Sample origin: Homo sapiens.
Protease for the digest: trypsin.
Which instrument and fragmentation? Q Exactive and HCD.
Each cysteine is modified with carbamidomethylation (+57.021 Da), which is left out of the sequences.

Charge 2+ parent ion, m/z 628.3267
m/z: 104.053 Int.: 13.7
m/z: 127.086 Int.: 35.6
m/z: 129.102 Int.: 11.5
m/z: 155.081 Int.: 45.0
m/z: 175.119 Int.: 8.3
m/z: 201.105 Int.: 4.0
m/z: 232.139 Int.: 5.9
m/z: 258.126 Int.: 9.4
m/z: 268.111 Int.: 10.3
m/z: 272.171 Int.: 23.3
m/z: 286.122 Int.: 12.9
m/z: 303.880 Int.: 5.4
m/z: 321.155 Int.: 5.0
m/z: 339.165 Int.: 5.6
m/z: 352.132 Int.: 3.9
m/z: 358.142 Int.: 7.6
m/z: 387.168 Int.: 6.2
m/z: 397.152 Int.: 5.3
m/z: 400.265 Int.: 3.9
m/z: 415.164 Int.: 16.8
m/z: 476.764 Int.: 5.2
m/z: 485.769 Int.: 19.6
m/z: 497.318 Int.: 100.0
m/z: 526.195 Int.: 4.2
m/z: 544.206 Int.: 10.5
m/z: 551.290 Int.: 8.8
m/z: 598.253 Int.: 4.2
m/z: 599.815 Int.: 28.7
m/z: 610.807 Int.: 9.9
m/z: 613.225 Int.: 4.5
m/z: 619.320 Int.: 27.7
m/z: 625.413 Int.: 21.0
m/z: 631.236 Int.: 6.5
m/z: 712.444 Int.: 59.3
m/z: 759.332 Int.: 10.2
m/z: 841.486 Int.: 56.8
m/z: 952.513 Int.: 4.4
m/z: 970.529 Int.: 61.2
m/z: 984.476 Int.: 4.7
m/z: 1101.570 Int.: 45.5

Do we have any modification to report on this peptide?
Nope.

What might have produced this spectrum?
* GPMEESKPKPR, probability 99%

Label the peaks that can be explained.
175.119,y1
272.171,y2
400.265,y3
497.318,y4
625.413,y5
712.444,y6
841.486,y7
970.529,y8
485.769,y8++
1101.570,y9
551.290,y9++
599.815,y10++
155.081,b2
286.122,b3
415.164,b4
544.206,b5
631.236,b6
759.332,b7
984.476,b9
952.513,y8-H2O
476.764,y8-H2O++
268.111,b3-H2O
397.152,b4-H2O
526.195,b5-H2O
613.225,b6-H2O
127.086,a2
258.126,a3
387.168,a4
619.320,precursor-H2O++
358.142,internal PME
104.053,imm(M)

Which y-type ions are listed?
y1, y2, y3, y4, y5, y6, y7, y8, y9 and y10.

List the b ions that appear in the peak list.
b2, b3, b4, b5, b6, b7 and b9.

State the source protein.
Troponin T, cardiac muscle (TNNT2, P45379), residues 68 to 78.

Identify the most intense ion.
m/z 497.318 is y4: the last 4 residues (PKPR), charge 1+.